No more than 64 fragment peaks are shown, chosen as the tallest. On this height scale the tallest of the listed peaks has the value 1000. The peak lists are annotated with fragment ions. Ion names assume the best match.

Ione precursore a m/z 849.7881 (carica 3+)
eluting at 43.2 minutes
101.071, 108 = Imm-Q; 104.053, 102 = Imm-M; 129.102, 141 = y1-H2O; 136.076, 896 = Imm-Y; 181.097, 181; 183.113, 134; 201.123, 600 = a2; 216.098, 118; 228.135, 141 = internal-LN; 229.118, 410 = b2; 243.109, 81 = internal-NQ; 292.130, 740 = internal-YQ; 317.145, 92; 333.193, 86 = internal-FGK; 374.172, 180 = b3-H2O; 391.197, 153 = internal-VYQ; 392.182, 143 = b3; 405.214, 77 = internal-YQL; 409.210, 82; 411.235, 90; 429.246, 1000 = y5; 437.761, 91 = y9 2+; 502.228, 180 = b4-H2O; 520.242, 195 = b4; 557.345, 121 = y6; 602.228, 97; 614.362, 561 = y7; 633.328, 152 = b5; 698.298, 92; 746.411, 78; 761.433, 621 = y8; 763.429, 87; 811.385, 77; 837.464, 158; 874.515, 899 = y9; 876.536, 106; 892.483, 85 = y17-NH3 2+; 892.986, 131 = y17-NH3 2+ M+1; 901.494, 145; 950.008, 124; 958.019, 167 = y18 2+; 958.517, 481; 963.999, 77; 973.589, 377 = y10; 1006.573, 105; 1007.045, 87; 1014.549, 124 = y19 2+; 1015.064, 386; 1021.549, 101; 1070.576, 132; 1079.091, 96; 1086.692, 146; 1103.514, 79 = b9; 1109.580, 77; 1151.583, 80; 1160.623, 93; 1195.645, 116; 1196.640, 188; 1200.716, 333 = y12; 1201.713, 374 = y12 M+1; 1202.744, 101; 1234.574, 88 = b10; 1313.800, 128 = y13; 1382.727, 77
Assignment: EVYQLNQNNMINLVLFGKPGAGK
P(correct): 0.99
PTMs: none
Chemical formula: C114H183N31O33S
Calculated mass: 2546.3315 Da
Precursor mass error: +4.3 ppm
Bond coverage: 13 of 22
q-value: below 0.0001
Source protein: Adenylate kinase (adk, F0REF9)
Species: Cellulophaga lytica

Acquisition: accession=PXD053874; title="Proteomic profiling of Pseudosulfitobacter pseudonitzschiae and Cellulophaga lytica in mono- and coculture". The study covers Cellulophaga lytica and Pseudosulfitobacter pseudonitzschiae. The sample: material: cells from agar colonies; medium: RMAR agar (1.2% agar). Proteins were proteolysed with trypsin. The instrument in this experiment was Orbitrap Exploris 480; ions were fragmented by HCD.